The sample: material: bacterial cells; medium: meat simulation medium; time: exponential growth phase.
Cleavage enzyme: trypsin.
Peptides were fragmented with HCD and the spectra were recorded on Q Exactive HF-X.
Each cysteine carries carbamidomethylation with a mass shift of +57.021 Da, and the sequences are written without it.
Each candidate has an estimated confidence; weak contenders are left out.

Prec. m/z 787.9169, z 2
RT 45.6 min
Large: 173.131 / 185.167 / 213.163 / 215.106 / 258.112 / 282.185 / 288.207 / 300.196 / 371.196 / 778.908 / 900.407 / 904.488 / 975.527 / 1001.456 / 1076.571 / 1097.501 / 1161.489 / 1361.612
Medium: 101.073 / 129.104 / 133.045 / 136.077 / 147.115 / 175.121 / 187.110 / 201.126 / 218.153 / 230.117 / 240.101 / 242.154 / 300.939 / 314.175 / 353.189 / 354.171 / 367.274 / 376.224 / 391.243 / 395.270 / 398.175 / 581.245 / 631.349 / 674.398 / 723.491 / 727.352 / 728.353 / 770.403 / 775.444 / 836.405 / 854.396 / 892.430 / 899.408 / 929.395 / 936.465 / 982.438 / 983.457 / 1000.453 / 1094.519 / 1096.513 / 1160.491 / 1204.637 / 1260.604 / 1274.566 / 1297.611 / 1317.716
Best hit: QELQTAETTVADLR (confidence 0.99)
PTMs: none
Chemical formula: C65H111N19O26
Calculated monoisotopic mass: 1573.7948 Da
Precursor mass error: +15.5 ppm
Precursor neutral mass: 1573.819 Da
Labelled peaks:
101.073  a1
175.121  y1
230.117  a2
240.101  b2-H2O
258.112  b2
288.207  y2
353.189  b3-H2O
354.171  b3-NH3
371.196  b3
674.398  y6
775.444  y7
778.908  precursor-H2O++
904.488  y8
975.527  y9
1076.571  y10
1204.637  y11
1317.716  y12